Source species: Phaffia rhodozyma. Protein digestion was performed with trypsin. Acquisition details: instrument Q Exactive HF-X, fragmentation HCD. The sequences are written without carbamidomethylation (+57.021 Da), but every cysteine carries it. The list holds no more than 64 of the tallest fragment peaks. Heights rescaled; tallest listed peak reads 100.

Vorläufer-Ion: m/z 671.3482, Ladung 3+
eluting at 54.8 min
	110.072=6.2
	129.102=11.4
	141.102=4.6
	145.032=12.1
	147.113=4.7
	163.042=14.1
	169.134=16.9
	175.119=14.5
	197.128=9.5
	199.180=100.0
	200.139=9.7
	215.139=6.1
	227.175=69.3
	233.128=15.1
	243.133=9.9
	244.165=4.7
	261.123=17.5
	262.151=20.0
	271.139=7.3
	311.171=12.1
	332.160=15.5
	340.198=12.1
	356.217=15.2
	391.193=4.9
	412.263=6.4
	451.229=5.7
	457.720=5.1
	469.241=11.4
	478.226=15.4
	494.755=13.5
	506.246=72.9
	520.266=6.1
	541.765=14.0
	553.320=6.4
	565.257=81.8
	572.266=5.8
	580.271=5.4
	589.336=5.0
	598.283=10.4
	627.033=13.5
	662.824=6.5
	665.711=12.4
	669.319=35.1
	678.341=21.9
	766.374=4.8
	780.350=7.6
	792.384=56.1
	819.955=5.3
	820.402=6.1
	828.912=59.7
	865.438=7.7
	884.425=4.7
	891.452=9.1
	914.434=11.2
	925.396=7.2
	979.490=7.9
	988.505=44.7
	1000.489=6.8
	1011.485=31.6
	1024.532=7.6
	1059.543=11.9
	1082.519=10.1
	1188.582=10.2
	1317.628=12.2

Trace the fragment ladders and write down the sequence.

Given a precursor m/z of 671.3482 and a charge of 3+, the neutral mass equals 2011.023 Da.

The y ladder begins at 19.018 (water plus a proton) and is read from the C-terminus:
y1 175.119: +156.101 = R
y2 262.151: +87.032 = S
y3 391.193: +129.042 = E
y4 478.226: +87.033 = S
y5 565.257: +87.031 = S
y6 678.341: +113.084 = L/I
y7 792.384: +114.043 = N
y8 891.452: +99.068 = V
y9 988.505: +97.053 = P
y10 1059.543: +71.038 = A
y11 1188.582: +129.039 = E
y12 1317.628: +129.046 = E
From the final y ion to the whole peptide (MH+): 694.40 = an unassigned stretch

b fragments, read from the N-terminus, starting with one proton (1.007):
b2 227.175: +226.168 = tentatively L/I + L/I
b3 356.217: +129.042 = E
b 1024.532: +668.315 = an unassigned stretch

Given the precursor mass, the b ion at 356.217 and the y ion at 1317.628 break bonds that are 339.19 apart: an unassigned stretch

That gives (226.168 Da)E(339.19 Da)EEAPVNLSSESR; these steps do not settle the rest. L = Leu or Ile.

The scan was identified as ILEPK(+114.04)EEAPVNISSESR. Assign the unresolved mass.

Gap 226.168 -> IL (226.168)
Gap 339.19 -> PK(+114.04) (339.191)
Peptide mass: 2011.022 Da (calculated).

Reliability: 0.99
Fragment ions:
  175.119 y1 +R
  262.151 y2 +S
  391.193 y3 +E
  478.226 y4 +S
  565.257 y5 +S
  678.341 y6 +I
  792.384 y7 +N
  891.452 y8 +V
  988.505 y9 +P
  494.755 y9(2+)
  1059.543 y10 +A
  1188.582 y11 +E
  1317.628 y12 +E
  828.912 y14(2+) +PK(+114.04)
  227.175 b2 +IL
  356.217 b3 +E
  1024.532 b8
  820.402 y14-NH3(2+)
  884.425 y15-H2O(2+)
  199.180 a2
  169.134 int. PV-CO
  197.128 int. PV
  215.139 int. LE-CO
  243.133 int. LE
  311.171 int. PVN
  340.198 int. PK(+114.04)
  451.229 int. EPK(+114.04)-H2O
  469.241 int. EPK(+114.04)
  572.266 int. K(+114.04)EEA
  598.283 int. EPK(+114.04)E
  669.319 int. PK(+114.04)EEA
  766.374 int. PK(+114.04)EEAP